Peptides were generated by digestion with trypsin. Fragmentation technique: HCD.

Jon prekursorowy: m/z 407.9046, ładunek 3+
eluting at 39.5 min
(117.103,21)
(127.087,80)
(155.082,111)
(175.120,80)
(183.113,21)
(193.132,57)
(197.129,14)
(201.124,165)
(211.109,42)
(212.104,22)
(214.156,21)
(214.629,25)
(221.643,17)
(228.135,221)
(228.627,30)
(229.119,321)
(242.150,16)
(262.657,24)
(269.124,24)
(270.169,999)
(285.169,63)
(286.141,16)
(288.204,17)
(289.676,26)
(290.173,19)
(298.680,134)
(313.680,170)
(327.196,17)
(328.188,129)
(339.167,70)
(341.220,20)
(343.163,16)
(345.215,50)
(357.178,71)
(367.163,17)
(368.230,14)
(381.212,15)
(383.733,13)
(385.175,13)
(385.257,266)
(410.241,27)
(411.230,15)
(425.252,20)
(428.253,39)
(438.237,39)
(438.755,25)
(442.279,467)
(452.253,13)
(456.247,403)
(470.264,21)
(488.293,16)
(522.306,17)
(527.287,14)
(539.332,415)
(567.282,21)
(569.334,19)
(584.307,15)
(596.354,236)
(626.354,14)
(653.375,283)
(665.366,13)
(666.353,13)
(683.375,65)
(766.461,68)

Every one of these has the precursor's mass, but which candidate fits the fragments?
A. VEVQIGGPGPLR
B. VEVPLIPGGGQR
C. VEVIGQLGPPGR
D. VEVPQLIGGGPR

Pick A, VEVQIGGPGPLR.

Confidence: 99%
Peak assignments: y5^2+ 270.169, y4 442.279, y5 539.332, b4 456.247, b2 229.119, y7 653.375, y3 385.257, y6 596.354, int. VQ 228.135, a2 201.124, y6^2+ 298.680, b3 328.188, int. GP 155.082, y1 175.120, int. GP-28 127.087, int. EVQ 357.178, int. EVQ-18 339.167, y8 766.461, b7 683.375, y3^2+ 193.132, b2-18 211.109, b4-18 438.237, a4 428.253, int. GGPG 269.124, int. GGP 212.104, int. EVQI 470.264, int. QI-28 214.156, y4-17 425.252, int. VQI 341.220, b5 569.334, y5-17 522.306, y2 288.204, y4^2+ 221.643, int. QI 242.150, b6 626.354, y3-17 368.230, b7-18 665.366, b7-17 666.353, y8^2+ 383.733